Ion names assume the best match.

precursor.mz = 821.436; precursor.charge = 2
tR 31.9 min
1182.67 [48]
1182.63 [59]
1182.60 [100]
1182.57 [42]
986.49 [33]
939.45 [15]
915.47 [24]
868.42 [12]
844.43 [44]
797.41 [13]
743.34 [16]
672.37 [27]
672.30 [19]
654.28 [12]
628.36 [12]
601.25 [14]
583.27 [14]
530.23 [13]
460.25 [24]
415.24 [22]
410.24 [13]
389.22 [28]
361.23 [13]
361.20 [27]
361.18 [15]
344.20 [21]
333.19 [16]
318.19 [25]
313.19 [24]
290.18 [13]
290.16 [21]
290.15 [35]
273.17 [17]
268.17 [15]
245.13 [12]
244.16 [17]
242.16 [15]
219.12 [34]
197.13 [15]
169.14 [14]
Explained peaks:
244.16 y2 +PK
672.37 y8
844.43 y10 +GD
915.47 y11 +A
986.49 y12 +A
1182.60 y14 +PV
219.12 b2 +FA
318.19 b3 +V
389.22 b4 +A
460.25 b5 +A
290.18 a3
Assignment: FAVAAPVAAGDSGAAAAPK - high
PTMs: none; Backbone bonds with an ion: 9 of 18

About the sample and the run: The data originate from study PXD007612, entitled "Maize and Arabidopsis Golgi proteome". Species listed for the study: Arabidopsis thaliana and Zea mays. Digested with trypsin. Instrument used: TripleTOF 5600.